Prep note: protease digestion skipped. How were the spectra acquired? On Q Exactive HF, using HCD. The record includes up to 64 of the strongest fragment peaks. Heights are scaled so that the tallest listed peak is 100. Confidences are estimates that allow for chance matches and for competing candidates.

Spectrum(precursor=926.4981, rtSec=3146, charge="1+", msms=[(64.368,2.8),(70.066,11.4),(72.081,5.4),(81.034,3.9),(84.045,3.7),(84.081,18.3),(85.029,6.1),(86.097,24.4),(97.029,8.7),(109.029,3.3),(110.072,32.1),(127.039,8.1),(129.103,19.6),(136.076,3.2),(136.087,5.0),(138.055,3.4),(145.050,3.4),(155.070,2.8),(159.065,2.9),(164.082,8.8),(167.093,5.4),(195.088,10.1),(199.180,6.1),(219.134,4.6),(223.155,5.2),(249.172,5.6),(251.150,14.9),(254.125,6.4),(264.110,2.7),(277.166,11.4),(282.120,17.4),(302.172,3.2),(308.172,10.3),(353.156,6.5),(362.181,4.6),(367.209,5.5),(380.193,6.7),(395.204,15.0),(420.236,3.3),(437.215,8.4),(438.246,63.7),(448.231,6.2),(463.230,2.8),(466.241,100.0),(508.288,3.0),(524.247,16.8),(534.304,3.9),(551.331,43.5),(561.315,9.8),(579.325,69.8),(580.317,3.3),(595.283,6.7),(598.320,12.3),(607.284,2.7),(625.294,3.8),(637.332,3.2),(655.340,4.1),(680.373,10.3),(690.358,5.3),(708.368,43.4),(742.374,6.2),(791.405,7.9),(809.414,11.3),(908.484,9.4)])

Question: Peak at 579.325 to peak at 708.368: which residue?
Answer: The spacing of 129.043 matches glutamate (E), whose residue mass is 129.043.

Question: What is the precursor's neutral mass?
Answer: (m/z − 1.00728) × 1 = 925.491 Da.

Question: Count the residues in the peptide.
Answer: It contains 9 residues.

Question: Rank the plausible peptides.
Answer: ALSGHLETV
Match confidence: confident

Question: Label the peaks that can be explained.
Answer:
466.241 → b5
579.325 → b6
438.246 → a5
551.331 → a6
708.368 → b7
110.072 → imm. H
86.097 → imm. L/I
282.120 → SGH internal
395.204 → LSGH internal
251.150 → HL internal
598.320 → y5
809.414 → b8
680.373 → a7
308.172 → GHL internal
195.088 → GH internal
561.315 → b6-H2O
908.484 → parent-H2O
437.215 → GHLE internal
791.405 → b8-H2O
380.193 → HLE internal
448.231 → b5-H2O
742.374 → y7
72.081 → imm. V
167.093 → GH-CO internal
690.358 → b7-H2O
223.155 → HL-CO internal
362.181 → HLE-H2O internal
219.134 → y2
655.340 → y6
84.045 → imm. E-H2O
637.332 → y6-H2O
264.110 → SGH-H2O internal

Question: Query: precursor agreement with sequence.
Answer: Error in ppm: +4.2 (calculated m/z 926.4942).

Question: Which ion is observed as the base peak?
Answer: m/z 466.241 is assigned as b5, that is, the first 5 residues (ALSGH), charge 1+.